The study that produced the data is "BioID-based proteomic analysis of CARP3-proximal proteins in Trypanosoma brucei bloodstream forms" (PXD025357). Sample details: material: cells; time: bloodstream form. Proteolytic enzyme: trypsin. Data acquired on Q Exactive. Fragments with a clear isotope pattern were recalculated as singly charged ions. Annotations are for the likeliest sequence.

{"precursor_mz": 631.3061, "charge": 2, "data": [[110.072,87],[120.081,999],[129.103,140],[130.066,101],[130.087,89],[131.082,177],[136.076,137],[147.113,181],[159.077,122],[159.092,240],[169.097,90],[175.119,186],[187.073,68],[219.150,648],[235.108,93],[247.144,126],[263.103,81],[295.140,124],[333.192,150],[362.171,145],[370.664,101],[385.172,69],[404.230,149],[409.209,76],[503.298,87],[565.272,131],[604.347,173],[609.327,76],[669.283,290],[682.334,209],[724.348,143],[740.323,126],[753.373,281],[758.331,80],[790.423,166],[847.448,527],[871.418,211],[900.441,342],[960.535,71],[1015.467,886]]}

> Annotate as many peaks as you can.
175.119 y1, 682.334 y5, 753.373 y6, 900.441 y7, 1015.467 y8, 247.144 b2, 362.171 b3, 404.230 y3-NH3, 219.150 a2, 235.108 int(DF-CO), 263.103 int(DF), 120.081 imm(F)

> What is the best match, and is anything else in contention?
FVDFAC(cam)TVFR (0.99)

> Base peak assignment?
m/z 120.081 is imm(F): the immonium ion of phenylalanine.

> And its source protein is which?
MYND-type domain-containing protein (Tb11.01.8400, Q381B9), residues 310 to 319.

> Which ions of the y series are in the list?
y1, y5, y6, y7 and y8.

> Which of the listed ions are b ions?
b2 and b3.